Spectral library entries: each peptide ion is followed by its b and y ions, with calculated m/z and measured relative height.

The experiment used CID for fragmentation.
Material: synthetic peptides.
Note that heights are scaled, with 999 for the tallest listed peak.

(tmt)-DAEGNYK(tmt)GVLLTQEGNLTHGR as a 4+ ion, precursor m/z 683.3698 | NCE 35
232.140 | 57 y2
345.197 | 29 b1
369.199 | 100 y3
377.701 | 86 y7(2+)
409.214 | 14 y11(3+)
416.234 | 29 b2
442.223 | 57 y8(2+)
446.909 | 43 y12(3+)
470.247 | 185 y4
479.932 | 29 y13(3+)
498.939 | 29 y14(3+)
506.252 | 57 y9(2+)
545.277 | 71 b3
556.776 | 100 y10(2+)
583.331 | 57 y5
602.298 | 86 b4
613.318 | 128 y11(2+)
618.835 | 214 b7(2+)
647.346 | 999 b8(2+)
669.860 | 228 y12(2+)
672.379 | 185 y16(3+)
696.880 | 385 b9(2+)
697.374 | 271 y6
710.394 | 86 y17(3+)
716.341 | 86 b5
719.394 | 57 y13(2+)
729.401 | 43 y18(3+)
747.905 | 57 y14(2+)
753.422 | 628 b10(2+)
754.395 | 557 y7
772.415 | 43 y19(3+)
796.094 | 86 y20(3+)
809.964 | 500 b11(2+)
833.780 | 143 b19(3+)
852.787 | 114 b20(3+)
860.488 | 243 b12(2+)
879.405 | 29 b6
883.438 | 200 y8
924.517 | 143 b13(2+)
926.534 | 57 y15(2+)
989.038 | 114 b14(2+)
1011.497 | 57 y9
1017.549 | 29 b15(2+)
1074.571 | 71 b16(2+)
1112.544 | 71 y10
1225.628 | 29 y11

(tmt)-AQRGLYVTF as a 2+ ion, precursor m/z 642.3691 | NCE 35
267.134 | 130 y2
301.207 | 30 b1
321.698 | 40 b4(2+)
366.202 | 10 y3
378.240 | 70 b5(2+)
429.266 | 30 b2
459.772 | 390 b6(2+)
492.269 | 10 y8(2+)
509.306 | 579 b7(2+)
529.266 | 60 y4
559.830 | 999 b8(2+)
585.367 | 100 b3
755.473 | 60 b5
855.472 | 20 y7
918.536 | 120 b6
983.531 | 40 y8
1017.604 | 200 b7
1118.652 | 30 b8

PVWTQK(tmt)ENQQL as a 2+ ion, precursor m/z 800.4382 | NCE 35
260.160 | 40 y2
383.208 | 70 b3
388.219 | 20 y3
484.255 | 120 b4
485.290 | 60 b6(2+)
494.785 | 10 y6(2+)
502.262 | 60 y4
549.811 | 50 b7(2+)
558.814 | 60 y7(2+)
606.832 | 70 b8(2+)
609.338 | 40 y8(2+)
612.314 | 160 b5
631.305 | 70 y5
670.862 | 360 b9(2+)
702.378 | 450 y9(2+)
734.891 | 999 b10(2+)
751.912 | 80 y10(2+)
969.572 | 260 b6
988.562 | 250 y6
1098.615 | 280 b7
1116.621 | 110 y7
1212.657 | 160 b8
1217.669 | 170 y8
1340.716 | 160 b9
1403.748 | 40 y9

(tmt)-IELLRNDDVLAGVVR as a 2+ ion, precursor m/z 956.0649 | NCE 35
343.254 | 30 b1
430.277 | 30 y4
472.297 | 80 b2
501.314 | 30 y5
542.322 | 40 b7(2+)
585.381 | 70 b3
599.835 | 70 b8(2+)
614.398 | 40 y6
649.369 | 30 b9(2+)
698.465 | 60 b4
705.911 | 60 b10(2+)
713.467 | 999 y7
720.420 | 100 y13(2+)
741.430 | 80 b11(2+)
769.941 | 310 b12(2+)
784.941 | 20 y14(2+)
819.475 | 160 b13(2+)
828.494 | 490 y8
854.566 | 60 b5
869.009 | 180 b14(2+)
943.521 | 20 y9
968.609 | 20 b6
1057.564 | 90 y10
1083.636 | 490 b7
1198.663 | 849 b8
1297.731 | 30 b9
1410.815 | 30 b10
1439.833 | 20 y13
1481.853 | 30 b11
1538.874 | 30 b12
1637.942 | 40 b13
1737.011 | 80 b14